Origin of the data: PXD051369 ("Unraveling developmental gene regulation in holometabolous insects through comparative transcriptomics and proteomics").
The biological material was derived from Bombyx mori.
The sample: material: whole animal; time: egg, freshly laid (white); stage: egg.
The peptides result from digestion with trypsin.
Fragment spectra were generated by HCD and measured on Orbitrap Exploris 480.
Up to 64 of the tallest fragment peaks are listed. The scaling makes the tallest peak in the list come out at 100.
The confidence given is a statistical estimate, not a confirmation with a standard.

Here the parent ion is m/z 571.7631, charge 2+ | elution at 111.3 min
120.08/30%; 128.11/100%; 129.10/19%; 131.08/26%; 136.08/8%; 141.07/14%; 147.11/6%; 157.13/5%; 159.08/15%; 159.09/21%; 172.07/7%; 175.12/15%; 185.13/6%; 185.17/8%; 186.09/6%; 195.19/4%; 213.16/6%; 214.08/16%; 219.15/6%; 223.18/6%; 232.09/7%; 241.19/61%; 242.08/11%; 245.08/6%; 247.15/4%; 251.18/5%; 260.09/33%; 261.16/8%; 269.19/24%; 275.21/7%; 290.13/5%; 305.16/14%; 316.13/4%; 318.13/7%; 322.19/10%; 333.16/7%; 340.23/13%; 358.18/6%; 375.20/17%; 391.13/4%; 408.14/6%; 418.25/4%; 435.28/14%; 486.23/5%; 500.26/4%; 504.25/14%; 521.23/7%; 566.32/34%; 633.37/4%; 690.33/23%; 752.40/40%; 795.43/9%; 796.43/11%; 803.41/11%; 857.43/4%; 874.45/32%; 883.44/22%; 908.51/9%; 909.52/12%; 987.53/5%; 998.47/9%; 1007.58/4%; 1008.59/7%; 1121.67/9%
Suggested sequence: [Carbamidomethyl]-SDMWMIFR
Estimated confidence: probable, 85%
Alternatives: none of these [unlikely, 15%]
Chemical formula: C51H75N13O13S2
Calculated monoisotopic mass: 1141.5049 Da
Error: +5.9 ppm
Explained intensity: 31%
Bond coverage: 7 of 7
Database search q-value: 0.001
Neutral mass: 1141.512 Da
Residues the ladder does not order: none
Ions assigned: y5 752.40, y4 566.32, b2 260.09, immonium F 120.08, y6 883.44, immonium W 159.09, y1 175.12, y3 435.28, y2-NH3 305.16, b2-H2O 242.08, y2 322.19, y7 998.47, a2 232.09, b3 391.13, y3-NH3 418.25